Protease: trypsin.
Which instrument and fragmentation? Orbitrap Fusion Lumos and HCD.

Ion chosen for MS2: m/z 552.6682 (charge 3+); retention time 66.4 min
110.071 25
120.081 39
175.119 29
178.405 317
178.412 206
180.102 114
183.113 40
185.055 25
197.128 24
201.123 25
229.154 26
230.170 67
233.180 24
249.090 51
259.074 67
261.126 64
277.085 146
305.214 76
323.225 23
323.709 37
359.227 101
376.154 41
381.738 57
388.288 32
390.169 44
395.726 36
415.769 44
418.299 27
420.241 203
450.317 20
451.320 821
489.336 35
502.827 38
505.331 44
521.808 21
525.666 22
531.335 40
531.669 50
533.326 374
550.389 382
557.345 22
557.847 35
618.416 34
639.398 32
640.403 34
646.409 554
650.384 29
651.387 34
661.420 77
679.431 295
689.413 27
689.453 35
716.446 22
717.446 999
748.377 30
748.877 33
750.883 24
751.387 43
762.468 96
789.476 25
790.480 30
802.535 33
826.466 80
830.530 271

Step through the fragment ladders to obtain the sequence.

The precursor appears at m/z 552.6682 with charge 3+; its neutral mass is 1654.983 Da.

From a start of water plus a proton (19.018), the y ions read from the C-terminal end:
y1 451.320: +432.302 = K(+304.21)
y2 550.389: +99.069 = V
y3 679.431: +129.042 = E
y4 826.466: +147.035 = M(+15.99)
How far from the last y ion to MH+? 829.52 = a gap (residues unknown)

b series, N-terminal end first, starting from the mass of a proton (1.007):
b1 420.241: +419.234 = D with the terminal +304.21
b2 533.326: +113.085 = L/I
b3 646.409: +113.083 = L/I
b4 717.446: +71.037 = A
b5 830.530: +113.084 = L/I

The peptide matched here is [+304.2071]-DILALM[+15.9949]EVK[+304.2071]; its mass is calculated as 1654.982 Da. The mass differences alone cannot distinguish L from I.

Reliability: 0.99
Explained peaks: 249.090 -> M[+15.9949]E-CO internal, 259.074 -> M[+15.9949]E-H2O internal, 261.126 -> LM[+15.9949] internal, 277.085 -> M[+15.9949]E internal, 305.214 -> whole tag, 376.154 -> M[+15.9949]EV internal, 390.169 -> LM[+15.9949]E internal, 420.241 -> b1+, 451.320 -> y1+, 505.331 -> a2+, 531.335 -> parent-CH4SO+++, 531.669 -> parent-CH4SO+++ 13C, 533.326 -> b2+, 550.389 -> y2+, 618.416 -> a3+, 646.409 -> b3+, 661.420 -> y3-H2O+, 679.431 -> y3+, 689.453 -> a4+, 717.446 -> b4+, 762.468 -> y4-CH4SO+, 802.535 -> a5+, 826.466 -> y4+, 830.530 -> b5+